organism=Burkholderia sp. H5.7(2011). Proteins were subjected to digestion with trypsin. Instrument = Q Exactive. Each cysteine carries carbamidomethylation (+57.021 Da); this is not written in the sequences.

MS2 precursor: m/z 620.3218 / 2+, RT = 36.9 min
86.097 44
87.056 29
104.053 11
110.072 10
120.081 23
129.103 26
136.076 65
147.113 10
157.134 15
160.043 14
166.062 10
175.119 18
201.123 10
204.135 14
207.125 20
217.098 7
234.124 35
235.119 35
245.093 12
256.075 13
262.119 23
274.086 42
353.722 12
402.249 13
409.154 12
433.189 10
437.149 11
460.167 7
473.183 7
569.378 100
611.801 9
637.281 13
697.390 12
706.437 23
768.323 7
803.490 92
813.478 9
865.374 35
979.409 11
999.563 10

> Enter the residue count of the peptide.
A total of 10 residues.

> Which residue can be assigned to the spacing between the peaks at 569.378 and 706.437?
The distance between the peaks is 137.059, which fits the residue mass of histidine (H), 137.059.

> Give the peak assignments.
- 569.378: y5
- 803.490: y7
- 136.076: immonium Y
- 86.097: immonium L/I
- 274.086: b2
- 235.119: internal PH
- 87.056: immonium N
- 706.437: y6
- 207.125: internal PH-CO
- 175.119: y1
- 160.043: b1
- 256.075: b2-H2O
- 402.249: y7²⁺
- 353.722: y6²⁺
- 409.154: a3
- 437.149: b3
- 104.053: immonium M
- 110.072: immonium H
- 611.801: parent-NH3²⁺

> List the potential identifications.
(fo)-MNYPHPIIAR (85%); alternatively none of these (15%)

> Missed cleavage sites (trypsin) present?
The peptide contains none.